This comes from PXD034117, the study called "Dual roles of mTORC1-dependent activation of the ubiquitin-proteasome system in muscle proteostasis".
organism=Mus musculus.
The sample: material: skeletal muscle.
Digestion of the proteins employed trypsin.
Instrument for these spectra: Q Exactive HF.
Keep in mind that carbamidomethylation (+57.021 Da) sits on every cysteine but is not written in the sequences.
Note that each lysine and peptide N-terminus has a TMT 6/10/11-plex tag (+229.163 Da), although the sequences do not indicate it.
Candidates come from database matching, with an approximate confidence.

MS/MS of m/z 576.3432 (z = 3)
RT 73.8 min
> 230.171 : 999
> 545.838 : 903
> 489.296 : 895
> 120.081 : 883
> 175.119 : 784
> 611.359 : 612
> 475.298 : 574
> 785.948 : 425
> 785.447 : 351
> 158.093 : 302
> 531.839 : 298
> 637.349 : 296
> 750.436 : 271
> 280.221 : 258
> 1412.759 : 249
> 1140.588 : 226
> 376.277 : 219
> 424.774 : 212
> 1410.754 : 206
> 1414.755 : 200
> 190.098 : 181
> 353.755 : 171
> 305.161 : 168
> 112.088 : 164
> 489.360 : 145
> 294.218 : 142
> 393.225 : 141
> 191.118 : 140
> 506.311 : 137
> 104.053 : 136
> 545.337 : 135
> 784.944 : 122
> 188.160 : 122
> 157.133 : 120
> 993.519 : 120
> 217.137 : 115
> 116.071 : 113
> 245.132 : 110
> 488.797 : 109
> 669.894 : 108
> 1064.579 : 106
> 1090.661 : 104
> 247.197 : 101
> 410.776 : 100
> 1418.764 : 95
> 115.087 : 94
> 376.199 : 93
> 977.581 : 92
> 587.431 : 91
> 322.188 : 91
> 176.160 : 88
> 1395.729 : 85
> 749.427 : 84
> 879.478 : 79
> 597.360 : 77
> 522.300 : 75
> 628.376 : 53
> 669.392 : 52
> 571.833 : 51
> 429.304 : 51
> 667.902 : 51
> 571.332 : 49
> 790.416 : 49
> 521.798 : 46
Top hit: KFNELMIAFR
Confidence in the match: 99%
Modifications: only the fixed ones
Molecular formula: C75[13C]8H133N17[15N]2O18S
Calculated mass: 1726.0006 Da
Share of listed intensity explained: 60%
Bonds covered: 9 of 9
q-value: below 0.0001
Protein's organism: Mus musculus
Precursor neutral mass: 1726.008 Da
What each peak is: 104.053 [imm M], 112.088 [imm R-NH3], 120.081 [imm F], 158.093 [y1-NH3], 175.119 [y1], 217.137 [internal LM-CO], 230.171 [cleaved tag], 245.132 [internal LM], 294.218 [b1++], 305.161 [y2-NH3], 322.188 [y2], 376.199 [y3-NH3], 393.225 [y3], 424.774 [b3++], 489.296 [b4++], 506.311 [y4], 545.838 [b5++], 587.431 [b1], 611.359 [b6++], 637.349 [y5], 667.902 [b7++], 750.436 [y6], 879.478 [y7], 977.581 [b4], 993.519 [y8], 1090.661 [b5], 1140.588 [y9]